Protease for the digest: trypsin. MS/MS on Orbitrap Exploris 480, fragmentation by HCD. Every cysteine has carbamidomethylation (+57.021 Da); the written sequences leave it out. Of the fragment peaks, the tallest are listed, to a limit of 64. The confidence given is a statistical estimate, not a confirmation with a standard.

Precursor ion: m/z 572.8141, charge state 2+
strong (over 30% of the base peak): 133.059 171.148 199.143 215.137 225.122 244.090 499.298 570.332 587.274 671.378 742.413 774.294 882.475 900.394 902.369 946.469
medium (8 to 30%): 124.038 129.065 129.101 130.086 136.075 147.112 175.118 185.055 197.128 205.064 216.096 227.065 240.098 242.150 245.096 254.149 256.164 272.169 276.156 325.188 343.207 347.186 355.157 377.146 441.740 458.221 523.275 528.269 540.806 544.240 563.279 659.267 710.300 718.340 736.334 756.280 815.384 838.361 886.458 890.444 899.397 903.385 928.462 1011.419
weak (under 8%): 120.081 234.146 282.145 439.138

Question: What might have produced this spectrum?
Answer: VVGM[+15.9949]ATAGVAPR
Confidence: 0.90

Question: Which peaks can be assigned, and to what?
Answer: 171.148 = a2+; 175.118 = y1+; 199.143 = b2+; 256.164 = b3+; 272.169 = y2+; 325.188 = internal GVAP; 343.207 = y3+; 377.146 = internal GM[+15.9949]AT; 499.298 = y5+; 523.275 = y11++; 540.806 = prec-CH4SO++; 570.332 = y6+; 671.378 = y7+; 742.413 = y8+; 882.475 = y10-CH4SO+; 928.462 = y10-H2O+; 946.469 = y10+

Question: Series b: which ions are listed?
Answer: b2 and b3.